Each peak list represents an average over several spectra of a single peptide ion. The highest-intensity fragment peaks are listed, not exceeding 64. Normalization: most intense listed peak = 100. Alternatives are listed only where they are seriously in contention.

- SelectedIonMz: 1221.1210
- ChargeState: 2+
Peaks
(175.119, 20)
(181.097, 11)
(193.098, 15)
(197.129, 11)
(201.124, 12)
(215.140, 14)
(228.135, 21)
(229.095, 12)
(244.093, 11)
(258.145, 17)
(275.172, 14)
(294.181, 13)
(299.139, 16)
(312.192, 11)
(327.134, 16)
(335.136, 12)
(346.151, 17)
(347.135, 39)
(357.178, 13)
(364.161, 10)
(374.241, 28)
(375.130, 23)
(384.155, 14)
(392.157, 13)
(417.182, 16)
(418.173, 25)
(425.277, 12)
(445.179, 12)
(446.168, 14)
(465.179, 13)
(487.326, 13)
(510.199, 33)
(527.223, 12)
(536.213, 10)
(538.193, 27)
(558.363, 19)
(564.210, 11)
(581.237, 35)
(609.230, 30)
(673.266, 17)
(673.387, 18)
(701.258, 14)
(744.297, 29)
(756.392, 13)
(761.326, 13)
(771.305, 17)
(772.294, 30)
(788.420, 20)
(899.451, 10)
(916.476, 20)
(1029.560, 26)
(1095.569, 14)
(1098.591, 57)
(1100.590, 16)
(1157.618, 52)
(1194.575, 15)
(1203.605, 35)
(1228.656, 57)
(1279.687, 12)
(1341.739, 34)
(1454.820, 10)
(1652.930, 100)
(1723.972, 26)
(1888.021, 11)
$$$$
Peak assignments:
275.172 y2+ +QK
374.241 y3+ +V
487.326 y4+ +I
558.363 y5+ +A
673.387 y6+ +D
788.420 y7+ +D
916.476 y8+ +Q
1029.560 y9+ +L
1100.590 y10+ +A
1157.618 y11+ +G
1228.656 y12+ +A
1341.739 y13+ +L
1454.820 y14+ +L
1652.930 y16+ +PT
1723.972 y17+ +A
229.095 b3+ +GNG
392.157 b4+ +Y
258.145 y2-NH3+
899.451 y8-NH3+
375.130 b4-NH3+
538.193 b5-NH3+
701.258 b6-NH3+
771.305 b7-H2O+
772.294 b7-NH3+
364.161 a4+
197.129 TL-H2O internal
215.140 TL internal
228.135 VQ internal
244.093 QD internal
294.181 PTL-H2O internal
299.139 YY-CO internal
312.192 PTL internal
327.134 YY internal
335.136 NGY internal
357.178 LQD internal
384.155 GYY internal
425.277 PTLL internal
Likeliest peptide: GNGYYYAPTLLAGALQDDAIVQK
Estimated confidence: 0.98
Alternative assignments: none in contention
Mods: none
Share of listed intensity explained: 59%
Cleavages seen: 17 of 22
Protein match: Gamma-aminobutyraldehyde dehydrogenase (patD, P77674)
Location: 355-377
Taxon: Escherichia coli

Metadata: Sample organism: Escherichia coli. Ion dissociation was performed by HCD.